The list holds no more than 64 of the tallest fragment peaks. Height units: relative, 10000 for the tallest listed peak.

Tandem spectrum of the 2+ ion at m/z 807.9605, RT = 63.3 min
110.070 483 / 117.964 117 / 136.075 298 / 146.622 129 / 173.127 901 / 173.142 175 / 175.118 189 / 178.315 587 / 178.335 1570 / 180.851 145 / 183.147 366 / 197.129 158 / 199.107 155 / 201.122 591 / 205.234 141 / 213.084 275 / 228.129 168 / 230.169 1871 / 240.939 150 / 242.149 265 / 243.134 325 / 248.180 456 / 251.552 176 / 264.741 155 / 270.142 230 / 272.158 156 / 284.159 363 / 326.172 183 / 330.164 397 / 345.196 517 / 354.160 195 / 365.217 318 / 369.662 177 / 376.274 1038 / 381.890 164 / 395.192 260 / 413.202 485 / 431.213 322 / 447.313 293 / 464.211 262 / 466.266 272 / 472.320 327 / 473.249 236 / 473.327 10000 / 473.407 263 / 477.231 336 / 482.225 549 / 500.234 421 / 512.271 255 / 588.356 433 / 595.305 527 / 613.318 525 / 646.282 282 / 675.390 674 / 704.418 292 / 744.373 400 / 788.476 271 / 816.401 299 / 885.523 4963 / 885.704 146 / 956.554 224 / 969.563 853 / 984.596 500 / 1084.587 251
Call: SLETSLVPLSDPK(tmt) 0.99
Mods: a TMT 6/10/11-plex tag on K13
Chemical formula: C69[13C]4H124N15[15N]O24
Theoretical neutral mass: 1613.9079 Da
Backbone bonds with an ion: 10 of 12
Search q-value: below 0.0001
Source protein: Galactokinase (GALK1, P51570)
Precursor neutral mass: 1613.906 Da
Residues whose order the peaks leave open: S1-L2, S5-L6
Peak identities:
- a2+, 173.127
- internal-VP, 197.129
- b2+, 201.122
- internal-DP, 213.084
- whole tag, 230.169
- internal-LE, 243.134
- b3+, 330.164
- y1+, 376.274
- b4-H2O+, 413.202
- b4+, 431.213
- y2+, 473.327
- b5-H2O+, 500.234
- y3+, 588.356
- b6-H2O+, 613.318
- y4+, 675.390
- y5+, 788.476
- y6+, 885.523
- y7+, 984.596

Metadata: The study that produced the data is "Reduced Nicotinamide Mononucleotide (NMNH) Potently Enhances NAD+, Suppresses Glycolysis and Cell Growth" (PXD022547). Sample species: Homo sapiens. Conditions of this sample: material: cultured cells. Protease for the digest: trypsin. The spectra come from Orbitrap Fusion Lumos, and fragmentation was by HCD.